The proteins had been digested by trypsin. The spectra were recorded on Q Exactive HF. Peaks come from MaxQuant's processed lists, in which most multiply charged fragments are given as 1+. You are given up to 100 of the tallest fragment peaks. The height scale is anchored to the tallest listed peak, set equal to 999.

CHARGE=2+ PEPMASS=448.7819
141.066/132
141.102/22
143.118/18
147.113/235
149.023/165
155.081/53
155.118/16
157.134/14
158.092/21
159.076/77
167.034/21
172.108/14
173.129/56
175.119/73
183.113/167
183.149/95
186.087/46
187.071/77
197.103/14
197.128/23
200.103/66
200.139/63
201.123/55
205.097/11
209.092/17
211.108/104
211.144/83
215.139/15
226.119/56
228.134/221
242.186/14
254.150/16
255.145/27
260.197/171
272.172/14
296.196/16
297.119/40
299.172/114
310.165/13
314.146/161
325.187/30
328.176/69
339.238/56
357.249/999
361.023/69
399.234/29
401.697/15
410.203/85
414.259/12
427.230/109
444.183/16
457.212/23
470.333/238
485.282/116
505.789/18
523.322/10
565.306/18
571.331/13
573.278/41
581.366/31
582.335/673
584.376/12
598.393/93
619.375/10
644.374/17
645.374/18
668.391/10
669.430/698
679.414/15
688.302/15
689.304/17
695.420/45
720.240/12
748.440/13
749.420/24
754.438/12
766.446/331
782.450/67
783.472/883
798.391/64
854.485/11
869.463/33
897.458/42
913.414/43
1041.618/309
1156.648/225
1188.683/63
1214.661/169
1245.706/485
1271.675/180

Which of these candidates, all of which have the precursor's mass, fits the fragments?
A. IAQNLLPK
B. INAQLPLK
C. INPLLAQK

B: INAQLPLK. The counts of b and y ions that match are 6 for A, 10 for B and 5 for C.

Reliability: 99%
Annotated peaks: 147.11 [y1] | 158.09 [NA-CO internal] | 172.11 [AQ-CO internal] | 183.15 [LP-CO internal] | 186.09 [NA internal] | 200.10 [AQ internal] | 200.14 [a2] | 211.11 [b2-NH3] | 211.14 [LP internal] | 228.13 [b2] | 242.19 [y2-H2O] | 260.20 [y2] | 299.17 [b3] | 314.15 [NAQ internal] | 339.24 [y3-H2O] | 357.25 [y3] | 399.23 [a4] | 410.20 [b4-NH3] | 427.23 [b4] | 470.33 [y4] | 581.37 [y5-NH3] | 598.39 [y5] | 669.43 [y6] | 766.45 [y7-NH3] | 783.47 [y7]